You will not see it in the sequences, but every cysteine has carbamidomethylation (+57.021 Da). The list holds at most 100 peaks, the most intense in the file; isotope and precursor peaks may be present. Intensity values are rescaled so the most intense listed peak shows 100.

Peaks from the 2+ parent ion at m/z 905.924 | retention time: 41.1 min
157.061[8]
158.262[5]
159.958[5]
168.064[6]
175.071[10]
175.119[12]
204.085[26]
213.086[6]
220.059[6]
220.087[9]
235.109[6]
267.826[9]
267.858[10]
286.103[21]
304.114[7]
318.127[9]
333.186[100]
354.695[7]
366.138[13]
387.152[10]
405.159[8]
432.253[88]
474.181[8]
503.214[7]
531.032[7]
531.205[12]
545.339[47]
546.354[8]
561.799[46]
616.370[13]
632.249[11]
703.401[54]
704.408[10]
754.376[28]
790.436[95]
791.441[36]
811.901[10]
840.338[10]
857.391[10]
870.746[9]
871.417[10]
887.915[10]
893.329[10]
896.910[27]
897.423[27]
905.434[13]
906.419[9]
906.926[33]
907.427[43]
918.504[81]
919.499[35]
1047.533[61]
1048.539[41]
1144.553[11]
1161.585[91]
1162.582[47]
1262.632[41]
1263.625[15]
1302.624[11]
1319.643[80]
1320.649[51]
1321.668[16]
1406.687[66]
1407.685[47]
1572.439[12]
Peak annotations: y(1)+ +R = 175.119; y(3)+ +SA = 333.186; y(4)+ +V = 432.253; y(5)+ +I = 545.339; y(6)+ +A = 616.370; y(7)+ +S = 703.401; y(8)+ +S = 790.436; y(9)+ +Q = 918.504; y(10)+ +E = 1047.533; y(11)+ +N = 1161.585; y(12)+ +T = 1262.632; y(13)+ +G = 1319.643; y(14)+ +S = 1406.687; y(15)++ +T = 754.376; b(2)+ +SS = 175.071; b(3)+ +Q(deam) = 304.114; b(4)+ +T = 405.159; b(9)+ = 893.329; y(11)-NH3+ = 1144.553; y(13)-NH3+ = 1302.624; b(2)-H2O+ = 157.061; b(3)-H2O+ = 286.103; b(4)-H2O+ = 387.152; b(5)-H2O+ = 474.181; b(6)-H2O+ = 531.205; b(7)-H2O+ = 632.249; prec-H2O++ = 896.910; prec-NH3++ = 897.423; internal SQ(deam)T = 318.127; y(7)+ 13C = 704.408; y(8)+ 13C = 791.441; y(9)+ 13C = 919.499; y(10)+ 13C = 1048.539; y(11)+ 13C = 1162.582; y(12)+ 13C = 1263.625; y(13)+ 13C = 1320.649; y(14)+ 13C = 1407.685
Assignment: SSQ(deam)TSGTNEQSSAIVSAR (99%)
Modifications: deamidation on Q3
Molecular formula: C70H119N23O33
Bond coverage: 15 of 17
Observed mass: 1809.833 Da

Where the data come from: Sampled organism(s): Homo sapiens. The sample: strain: NB4; material: cells; medium: RPMI-1640; method: label-free nanoLC-MS/MS, Q Exactive, Top10 HCD. Digestion enzyme: trypsin. The technique used to fragment the peptides was HCD.